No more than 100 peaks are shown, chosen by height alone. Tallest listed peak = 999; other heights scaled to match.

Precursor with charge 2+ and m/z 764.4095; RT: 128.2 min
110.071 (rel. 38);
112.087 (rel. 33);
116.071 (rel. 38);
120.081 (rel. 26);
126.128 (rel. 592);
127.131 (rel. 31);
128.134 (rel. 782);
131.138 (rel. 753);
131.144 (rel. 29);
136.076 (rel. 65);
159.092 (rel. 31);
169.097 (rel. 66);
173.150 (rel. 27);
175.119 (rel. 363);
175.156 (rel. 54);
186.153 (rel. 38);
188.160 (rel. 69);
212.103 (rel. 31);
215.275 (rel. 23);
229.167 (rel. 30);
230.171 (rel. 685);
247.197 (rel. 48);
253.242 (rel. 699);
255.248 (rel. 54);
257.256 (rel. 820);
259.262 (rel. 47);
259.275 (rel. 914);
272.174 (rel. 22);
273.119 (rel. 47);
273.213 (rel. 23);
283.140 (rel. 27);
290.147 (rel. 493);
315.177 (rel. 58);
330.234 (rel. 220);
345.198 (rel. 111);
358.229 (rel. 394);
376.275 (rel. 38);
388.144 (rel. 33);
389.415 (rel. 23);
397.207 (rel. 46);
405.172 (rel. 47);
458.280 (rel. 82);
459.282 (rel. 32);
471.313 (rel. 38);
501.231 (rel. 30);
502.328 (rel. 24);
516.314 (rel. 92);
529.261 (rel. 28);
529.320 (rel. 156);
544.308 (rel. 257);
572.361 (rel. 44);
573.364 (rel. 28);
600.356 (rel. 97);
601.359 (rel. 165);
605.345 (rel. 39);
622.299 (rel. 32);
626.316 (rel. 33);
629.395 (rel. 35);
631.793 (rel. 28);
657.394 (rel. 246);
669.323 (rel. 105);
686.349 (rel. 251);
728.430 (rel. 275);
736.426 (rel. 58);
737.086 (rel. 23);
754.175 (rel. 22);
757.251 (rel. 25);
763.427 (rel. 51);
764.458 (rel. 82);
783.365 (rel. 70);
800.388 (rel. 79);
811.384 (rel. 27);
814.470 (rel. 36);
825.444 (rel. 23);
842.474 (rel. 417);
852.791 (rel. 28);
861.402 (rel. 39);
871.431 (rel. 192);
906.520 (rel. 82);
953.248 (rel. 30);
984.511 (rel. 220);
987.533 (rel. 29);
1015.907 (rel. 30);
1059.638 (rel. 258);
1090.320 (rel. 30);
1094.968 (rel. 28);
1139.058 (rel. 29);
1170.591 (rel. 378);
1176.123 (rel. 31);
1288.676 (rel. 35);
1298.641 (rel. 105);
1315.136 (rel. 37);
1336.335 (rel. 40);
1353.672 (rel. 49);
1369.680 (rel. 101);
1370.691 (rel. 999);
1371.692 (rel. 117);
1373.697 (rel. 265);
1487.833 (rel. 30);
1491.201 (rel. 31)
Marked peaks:
mz,ion
175.119,y1+
290.147,y2+
405.172,y3+
686.349,y6+
800.388,y7+
871.431,y8+
984.511,y9+
1170.591,y10+
358.229,b1+
544.308,b2+
657.394,b3+
728.430,b4+
842.474,b5+
273.119,y2-NH3+
388.144,y3-NH3+
501.231,y4-NH3+
669.323,y6-NH3+
783.365,y7-NH3+
825.444,b5-NH3+
330.234,a1+
516.314,a2+
629.395,a3+
283.140,ANP internal
397.207,PALD internal
112.087,imm. R-NH3
159.092,imm. W
230.171,cleaved tag
126.128,tag reporter
127.131,tag reporter
128.134,tag reporter
131.138,tag reporter
131.144,tag reporter
Suggested sequence: (tmt)-QWLANPALDDR
How sure: near certain
PTMs: a TMT 6/10/11-plex tag on the N-terminus
Share of listed intensity explained: 51%

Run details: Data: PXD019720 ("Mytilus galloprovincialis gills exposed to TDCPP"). The specimen is from Mytilus galloprovincialis. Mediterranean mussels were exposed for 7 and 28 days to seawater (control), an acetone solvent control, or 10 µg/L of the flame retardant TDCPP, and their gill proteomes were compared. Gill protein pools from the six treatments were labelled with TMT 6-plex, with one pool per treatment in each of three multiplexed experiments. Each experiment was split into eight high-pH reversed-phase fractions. Recorded for this sample: run type: fraction series; material: gills; mixed conditions: control, solvent control (acetone) and TDCPP 10 µg/L at 7 and 28 days; extract: high pH reversed-phase peptide fraction; fraction: fraction 5. Proteins were subjected to digestion with trypsin. Data were collected on LTQ Orbitrap Elite.